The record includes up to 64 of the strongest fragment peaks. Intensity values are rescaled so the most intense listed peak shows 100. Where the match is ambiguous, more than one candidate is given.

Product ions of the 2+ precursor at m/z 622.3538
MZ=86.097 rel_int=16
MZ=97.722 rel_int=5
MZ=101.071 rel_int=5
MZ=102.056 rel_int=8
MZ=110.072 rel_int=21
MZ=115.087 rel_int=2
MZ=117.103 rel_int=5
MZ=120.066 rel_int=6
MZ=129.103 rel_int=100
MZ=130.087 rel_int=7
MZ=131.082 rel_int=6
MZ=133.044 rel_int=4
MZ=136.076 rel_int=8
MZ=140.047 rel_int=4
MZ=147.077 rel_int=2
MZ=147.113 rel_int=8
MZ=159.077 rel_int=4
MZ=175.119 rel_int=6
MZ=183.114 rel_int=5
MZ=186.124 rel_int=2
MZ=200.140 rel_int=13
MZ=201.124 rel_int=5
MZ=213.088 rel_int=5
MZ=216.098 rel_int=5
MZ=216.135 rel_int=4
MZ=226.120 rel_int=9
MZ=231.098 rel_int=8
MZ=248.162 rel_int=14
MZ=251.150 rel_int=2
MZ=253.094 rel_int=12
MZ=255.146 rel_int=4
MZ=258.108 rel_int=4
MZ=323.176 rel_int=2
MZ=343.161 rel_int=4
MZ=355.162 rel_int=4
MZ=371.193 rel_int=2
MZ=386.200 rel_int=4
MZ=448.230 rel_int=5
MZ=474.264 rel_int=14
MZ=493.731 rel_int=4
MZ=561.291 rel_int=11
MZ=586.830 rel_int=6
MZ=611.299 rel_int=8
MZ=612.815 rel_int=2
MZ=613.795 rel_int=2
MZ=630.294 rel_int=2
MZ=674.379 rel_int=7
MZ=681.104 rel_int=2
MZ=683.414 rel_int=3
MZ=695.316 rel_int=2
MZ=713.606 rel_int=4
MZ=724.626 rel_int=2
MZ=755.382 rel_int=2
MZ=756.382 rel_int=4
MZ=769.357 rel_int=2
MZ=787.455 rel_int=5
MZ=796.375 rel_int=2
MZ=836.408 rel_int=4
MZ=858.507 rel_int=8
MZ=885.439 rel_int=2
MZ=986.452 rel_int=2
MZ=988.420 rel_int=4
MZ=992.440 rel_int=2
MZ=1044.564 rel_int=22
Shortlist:
#1 AKGEALLSPETK (99%)
Modified residues: none
Formula: C54H94N14O19
Calculated mass: 1242.6820 Da
Precursor mass error: +8.9 ppm
Backbone bonds with an ion: 9 of 11
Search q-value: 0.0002
Source protein: Thyroglobulin type-1 domain-containing protein (NEMVEDRAFT_v1g107430, A7S7C1)
Organism: Nematostella vectensis
Order taken from the database: G3-E4, P9-E10
Interpreted peaks: y1 at 147.11 | y2 at 248.16 | y4 at 474.26 | y5 at 561.29 | y6 at 674.38 | y7 at 787.46 | y8 at 858.51 | y10 at 1044.56 | y11(2+) at 586.83 | b2 at 200.14 | b4 at 386.20 | b7 at 683.41 | y1-H2O at 129.10 | y1-NH3 at 130.09 | b2-NH3 at 183.11 | internal-GEA at 258.11 | internal-GEAL at 371.19 | imm L/I at 86.10 | imm E at 102.06

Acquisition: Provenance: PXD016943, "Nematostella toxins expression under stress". The material is from Nematostella vectensis. Experimental condition: material: whole polyps (3 females pooled); strain: North Carolina population; treatment: control (20 °C, normal conditions). Digestion: trypsin. Precursors were fragmented using HCD; instrument: Q Exactive.